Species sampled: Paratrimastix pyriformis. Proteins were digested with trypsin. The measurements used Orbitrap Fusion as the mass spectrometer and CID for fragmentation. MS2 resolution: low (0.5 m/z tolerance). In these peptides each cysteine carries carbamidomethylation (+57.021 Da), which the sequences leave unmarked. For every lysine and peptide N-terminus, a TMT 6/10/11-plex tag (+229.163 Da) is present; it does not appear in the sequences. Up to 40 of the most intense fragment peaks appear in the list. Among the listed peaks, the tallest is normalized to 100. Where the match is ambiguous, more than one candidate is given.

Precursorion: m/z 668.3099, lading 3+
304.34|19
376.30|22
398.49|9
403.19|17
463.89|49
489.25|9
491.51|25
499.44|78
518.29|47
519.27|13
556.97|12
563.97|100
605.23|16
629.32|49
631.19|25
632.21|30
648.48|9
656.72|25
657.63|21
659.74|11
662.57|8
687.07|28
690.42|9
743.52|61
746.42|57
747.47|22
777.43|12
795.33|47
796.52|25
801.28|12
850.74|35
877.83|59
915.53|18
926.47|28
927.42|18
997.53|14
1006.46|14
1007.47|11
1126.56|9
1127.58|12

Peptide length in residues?
Residue count: 15.

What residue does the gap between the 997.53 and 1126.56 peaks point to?
The difference is 129.03, which corresponds to glutamate (E), residue mass 129.04.

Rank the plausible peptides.
AMEAYMAEMDIDVER, confident, 99%

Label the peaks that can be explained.
304.34 y2; 403.19 y3; 518.29 y4; 631.19 y5; 746.42 y6; 1006.46 y8; 605.23 y10++; 632.21 b4; 795.33 b5; 926.47 b6; 463.89 b6++; 997.53 b7; 499.44 b7++; 1126.56 b8; 563.97 b8++; 629.32 b9++; 687.07 b10++; 743.52 b11++; 801.28 b12++; 850.74 b13++; 777.43 b5-H2O or y13-H2O++; 662.57 p-H2O+++; 519.27 y4 isotope; 747.47 y6 isotope; 796.52 b5 isotope; 927.42 b6 isotope; 1007.47 y8 isotope

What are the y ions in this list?
y2, y3, y4, y5, y6, y8 and y10.

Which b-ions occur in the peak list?
b4, b5, b6, b7, b8, b9, b10, b11, b12 and b13.

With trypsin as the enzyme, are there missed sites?
No, none.